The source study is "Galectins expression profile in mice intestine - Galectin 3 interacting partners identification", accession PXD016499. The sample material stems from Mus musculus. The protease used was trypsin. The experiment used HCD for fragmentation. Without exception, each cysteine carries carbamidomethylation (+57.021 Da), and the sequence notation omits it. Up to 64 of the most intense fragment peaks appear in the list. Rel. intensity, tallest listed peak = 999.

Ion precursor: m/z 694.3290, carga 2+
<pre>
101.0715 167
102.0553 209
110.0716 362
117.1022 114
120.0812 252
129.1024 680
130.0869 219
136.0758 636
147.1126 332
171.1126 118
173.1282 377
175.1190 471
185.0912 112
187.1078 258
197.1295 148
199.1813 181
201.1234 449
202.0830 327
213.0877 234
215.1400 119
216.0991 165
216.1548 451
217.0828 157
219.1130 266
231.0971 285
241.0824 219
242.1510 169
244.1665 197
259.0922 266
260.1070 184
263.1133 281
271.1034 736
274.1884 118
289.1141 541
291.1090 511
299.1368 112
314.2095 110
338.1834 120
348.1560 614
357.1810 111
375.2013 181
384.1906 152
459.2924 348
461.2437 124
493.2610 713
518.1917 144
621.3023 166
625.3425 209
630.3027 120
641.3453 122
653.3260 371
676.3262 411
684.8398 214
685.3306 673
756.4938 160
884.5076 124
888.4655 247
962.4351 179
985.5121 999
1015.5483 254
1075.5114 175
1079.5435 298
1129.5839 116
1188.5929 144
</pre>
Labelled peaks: no assignments
Potential peptides: none found
Observed mass: 1386.643 Da